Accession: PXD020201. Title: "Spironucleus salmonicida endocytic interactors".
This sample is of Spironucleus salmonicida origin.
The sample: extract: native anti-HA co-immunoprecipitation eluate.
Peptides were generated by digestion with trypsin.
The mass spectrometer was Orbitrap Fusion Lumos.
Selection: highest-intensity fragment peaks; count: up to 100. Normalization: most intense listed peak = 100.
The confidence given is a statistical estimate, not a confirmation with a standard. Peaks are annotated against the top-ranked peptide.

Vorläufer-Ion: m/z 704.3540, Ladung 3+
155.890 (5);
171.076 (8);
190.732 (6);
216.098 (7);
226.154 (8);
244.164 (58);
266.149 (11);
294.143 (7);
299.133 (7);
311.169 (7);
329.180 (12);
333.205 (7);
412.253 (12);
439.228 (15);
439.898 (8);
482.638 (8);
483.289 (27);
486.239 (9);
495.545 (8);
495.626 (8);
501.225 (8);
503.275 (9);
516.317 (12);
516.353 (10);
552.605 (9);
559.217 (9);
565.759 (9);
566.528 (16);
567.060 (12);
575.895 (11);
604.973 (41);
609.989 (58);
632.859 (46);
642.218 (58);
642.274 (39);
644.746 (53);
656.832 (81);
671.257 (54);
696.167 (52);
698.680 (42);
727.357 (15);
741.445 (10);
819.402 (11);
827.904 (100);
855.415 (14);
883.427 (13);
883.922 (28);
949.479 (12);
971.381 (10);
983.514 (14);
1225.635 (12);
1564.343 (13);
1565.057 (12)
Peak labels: {"244.164": "y2 +PK", "412.253": "y4 +PA", "483.289": "y5 +A", "727.357": "y7 +ED", "855.415": "y8 +Q", "983.514": "y9 +K", "1225.635": "y11 +EI", "827.904": "y15++", "216.098": "b2 +QS", "329.180": "b3 +L", "226.154": "y2-H2O", "883.427": "y16-NH3++", "311.169": "b3-H2O", "439.228": "b4-H2O", "698.680": "precursor-NH3+++", "266.149": "int. PAP", "299.133": "int. PSN", "501.225": "int. KQED", "559.217": "int. PSNME"}
Proposed sequence: QSLQPSNMEIKQEDAPAPK
Certainty: almost certain
Modified residues: none
Formula: C89H147N25O32S
Calculated monoisotopic mass: 2110.0365 Da
Precursor mass error: +1.8 ppm
Intensity explained: 35%
Backbone bonds with an ion: 10 of 18
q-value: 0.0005
Species: Spironucleus salmonicida